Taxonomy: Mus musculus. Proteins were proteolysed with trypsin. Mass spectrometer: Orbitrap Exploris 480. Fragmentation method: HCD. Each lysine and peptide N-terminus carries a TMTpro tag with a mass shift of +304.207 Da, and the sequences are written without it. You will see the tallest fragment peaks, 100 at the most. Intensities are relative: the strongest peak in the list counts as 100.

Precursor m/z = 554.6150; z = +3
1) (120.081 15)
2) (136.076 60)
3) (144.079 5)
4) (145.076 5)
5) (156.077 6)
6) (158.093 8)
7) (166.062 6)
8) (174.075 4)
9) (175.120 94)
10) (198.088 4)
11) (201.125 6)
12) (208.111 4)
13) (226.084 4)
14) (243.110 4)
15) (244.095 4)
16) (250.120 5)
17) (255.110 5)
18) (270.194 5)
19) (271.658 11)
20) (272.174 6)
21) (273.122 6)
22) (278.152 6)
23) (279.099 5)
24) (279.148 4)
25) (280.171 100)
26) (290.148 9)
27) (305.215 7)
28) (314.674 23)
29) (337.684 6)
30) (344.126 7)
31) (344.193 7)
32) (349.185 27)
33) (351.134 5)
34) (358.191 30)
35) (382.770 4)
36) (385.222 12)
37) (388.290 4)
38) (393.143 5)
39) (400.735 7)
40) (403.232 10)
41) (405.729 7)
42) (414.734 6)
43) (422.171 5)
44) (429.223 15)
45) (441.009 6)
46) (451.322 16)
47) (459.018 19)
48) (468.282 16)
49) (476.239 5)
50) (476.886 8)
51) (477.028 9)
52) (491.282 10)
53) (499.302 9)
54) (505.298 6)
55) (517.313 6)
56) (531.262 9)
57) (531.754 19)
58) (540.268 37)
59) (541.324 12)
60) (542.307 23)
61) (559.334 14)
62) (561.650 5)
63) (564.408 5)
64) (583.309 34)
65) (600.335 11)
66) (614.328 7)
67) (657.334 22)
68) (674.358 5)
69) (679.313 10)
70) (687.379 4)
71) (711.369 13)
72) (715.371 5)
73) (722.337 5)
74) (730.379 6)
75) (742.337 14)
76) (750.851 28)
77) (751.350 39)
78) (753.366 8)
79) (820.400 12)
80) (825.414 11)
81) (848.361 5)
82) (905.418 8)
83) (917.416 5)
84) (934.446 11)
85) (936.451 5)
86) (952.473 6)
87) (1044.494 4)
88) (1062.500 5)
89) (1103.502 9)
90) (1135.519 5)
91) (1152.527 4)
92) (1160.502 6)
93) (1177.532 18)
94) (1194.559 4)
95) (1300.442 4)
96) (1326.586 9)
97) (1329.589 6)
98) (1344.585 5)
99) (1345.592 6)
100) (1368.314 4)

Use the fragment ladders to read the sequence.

Precursor: m/z 554.6150; charge: 3+; neutral mass: 1660.823 Da.

From the C-terminus, the y series, with water plus one proton (19.018) as its origin:
y1 175.120: +156.102 = R
y2 290.148: +115.028 = D
y4 559.334: +269.186 = a gap that may be L/I + R (this step gives no order)
y5 674.358: +115.024 = D
y? 1194.559: +520.201 = a stretch of undetermined residues
The gap from the last y ion to the whole peptide (MH+) is 467.27, which corresponds to Y with the terminal +304.21

The b series goes from the N-terminus, and its starting value is a proton (1.007):
b1 468.282: +467.275 = Y with the terminal +304.21
b2 583.309: +115.027 = D
b3 711.369: +128.060 = Q
b4 825.414: +114.045 = N
b6 1103.502: +278.088 = a gap that may be D + Y, or M + M(+15.99) (this step gives no order)

Between the cleavages of b 825.414 and y 674.358, by the precursor mass: 163.07 = Y

Result: YDQNYD(269.186 Da)DR, incomplete where a mass is shown.

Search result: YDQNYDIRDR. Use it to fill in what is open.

Gap 269.186 -> IR (269.185)
The whole peptide comes to 1660.813 Da, against 1660.823 measured.

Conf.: near certain, 99%
Peak annotations: 175.120: y1; 290.148: y2; 559.334: y4; 280.171: y4^2; 674.358: y5; 337.684: y5^2; 476.239: y7^2; 540.268: y8^2; 1194.559: y9; 468.282: b1; 583.309: b2; 711.369: b3; 825.414: b4; 1103.502: b6; 158.093: y1-17; 273.122: y2-17; 429.223: y3-17; 541.324: y4-18; 542.307: y4-17; 271.658: y4-17^2; 657.334: y5-17; 820.400: y6-17; 934.446: y7-17; 1062.500: y8-17; 531.262: y8-18^2; 531.754: y8-17^2; 1177.532: y9-17; 243.110: internal QN; 244.095: internal DQ; 270.194: internal IR; 279.099: internal YD; 385.222: internal DIR; 393.143: internal NYD; 136.076: immonium Y; 305.215: tag ion